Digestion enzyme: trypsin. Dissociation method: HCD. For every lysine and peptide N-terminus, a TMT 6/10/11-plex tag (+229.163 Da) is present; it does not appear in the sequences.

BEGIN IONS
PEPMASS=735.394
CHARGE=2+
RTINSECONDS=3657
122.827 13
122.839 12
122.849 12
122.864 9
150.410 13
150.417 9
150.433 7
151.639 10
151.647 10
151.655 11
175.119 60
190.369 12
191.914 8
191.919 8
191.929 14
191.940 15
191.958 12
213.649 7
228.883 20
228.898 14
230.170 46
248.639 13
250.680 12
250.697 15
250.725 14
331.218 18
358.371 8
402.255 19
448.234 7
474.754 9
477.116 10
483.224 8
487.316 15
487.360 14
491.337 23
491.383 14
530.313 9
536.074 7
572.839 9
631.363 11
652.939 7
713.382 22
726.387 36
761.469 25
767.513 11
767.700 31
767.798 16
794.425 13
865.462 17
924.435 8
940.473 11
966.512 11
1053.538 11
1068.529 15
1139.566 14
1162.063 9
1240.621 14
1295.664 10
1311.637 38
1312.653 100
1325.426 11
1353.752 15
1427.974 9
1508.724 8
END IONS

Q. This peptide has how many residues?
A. Its length is 11 residues.

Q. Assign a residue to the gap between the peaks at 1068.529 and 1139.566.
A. Observed difference: 71.037. Matching residue: alanine (A). Residue mass: 71.037.

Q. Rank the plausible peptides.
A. TAQTYATSLER
P(correct): 99%
Could also be: none found

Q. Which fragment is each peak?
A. 175.119 (y1), 940.473 (y8), 1068.529 (y9), 1139.566 (y10), 331.218 (b1), 402.255 (b2), 530.313 (b3), 631.363 (b4), 794.425 (b5), 865.462 (b6), 966.512 (b7), 1053.538 (b8), 1295.664 (b10), 726.387 (prec-H2O^2+), 230.170 (intact tag)

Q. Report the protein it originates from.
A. ATP-dependent DNA helicase (CYJ91_08990, A0AAP8J1M7), residues 332 to 342; number of other genes with the same peptide: 2.

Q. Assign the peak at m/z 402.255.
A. Peak at m/z 402.255, assigned b2: the first 2 residues (TA), charge 1+.

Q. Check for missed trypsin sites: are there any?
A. No.

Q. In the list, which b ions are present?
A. b1, b2, b3, b4, b5, b6, b7, b8 and b10.